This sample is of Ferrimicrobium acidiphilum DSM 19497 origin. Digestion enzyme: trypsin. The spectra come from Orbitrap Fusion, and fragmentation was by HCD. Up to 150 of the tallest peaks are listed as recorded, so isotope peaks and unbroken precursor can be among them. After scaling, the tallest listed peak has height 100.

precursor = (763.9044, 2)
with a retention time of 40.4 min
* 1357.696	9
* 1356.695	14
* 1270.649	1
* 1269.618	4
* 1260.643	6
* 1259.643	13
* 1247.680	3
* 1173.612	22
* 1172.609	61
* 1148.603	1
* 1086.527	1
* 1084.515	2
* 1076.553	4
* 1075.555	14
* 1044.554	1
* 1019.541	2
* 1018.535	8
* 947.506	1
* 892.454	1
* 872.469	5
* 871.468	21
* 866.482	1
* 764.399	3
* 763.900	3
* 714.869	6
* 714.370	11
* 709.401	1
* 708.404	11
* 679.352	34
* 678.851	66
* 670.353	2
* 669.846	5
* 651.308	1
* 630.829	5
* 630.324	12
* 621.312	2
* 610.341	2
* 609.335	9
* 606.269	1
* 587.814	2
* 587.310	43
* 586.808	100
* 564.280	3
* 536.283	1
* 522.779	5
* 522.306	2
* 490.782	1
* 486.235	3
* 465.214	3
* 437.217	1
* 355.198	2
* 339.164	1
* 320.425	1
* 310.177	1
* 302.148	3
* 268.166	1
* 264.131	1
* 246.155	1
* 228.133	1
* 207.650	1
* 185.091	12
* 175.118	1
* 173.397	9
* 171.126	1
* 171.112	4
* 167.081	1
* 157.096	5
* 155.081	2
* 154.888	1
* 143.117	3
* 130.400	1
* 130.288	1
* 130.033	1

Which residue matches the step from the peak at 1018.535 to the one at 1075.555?
The distance between the peaks is 57.020, which fits the residue mass of glycine (G), 57.021.

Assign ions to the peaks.
586.808 is y10++ | 678.851 is y12++ | 1172.609 is y10 | 587.310 is y10++ 13C | 679.352 is y12++ 13C | 1173.612 is y10 13C | 871.468 is y7 | 1356.695 is y12 | 1075.555 is y9 | 1259.643 is y11 | 185.091 is int. PS | 630.324 is y11++ | 714.370 is y13++ | 708.404 is y6 | 1357.696 is y12 13C | 609.335 is y5 | 1018.535 is y8 | 714.869 is y13++ 13C | 1260.643 is y11 13C | 630.829 is y11++ 13C | 872.469 is y7 13C | 157.096 is int. PS-CO | 669.846 is y12-H2O++ | 1076.553 is y9 13C | 171.112 is b2 | 302.148 is int. PGF | 564.280 is int. PGFYV | 764.399 is precursor++ 13C | 465.214 is int. PGFY | 143.117 is a2 | 486.235 is int. PSPGF | 763.900 is precursor++ | 1019.541 is y8 13C | 522.306 is y4 | 355.198 is b4 | 670.353 is y12-H2O++ 13C | 587.814 is y10++ 13C2 | 155.081 is int. PG | 610.341 is y5 13C | 709.401 is y6 13C | 339.164 is int. PSPG | 175.118 is y1 | 268.166 is b3 | 246.155 is y2 | 167.081 is int. PS-H2O

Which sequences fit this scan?
VAPSPGFYVSYIAR (very high, 99%)

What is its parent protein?
Amino acid permease (FEAC_28710, A0A0D8FQ45), residues 84 to 97.

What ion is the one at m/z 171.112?
You are looking at b2 at m/z 171.112, which corresponds to the first 2 residues (VA), charge 1+.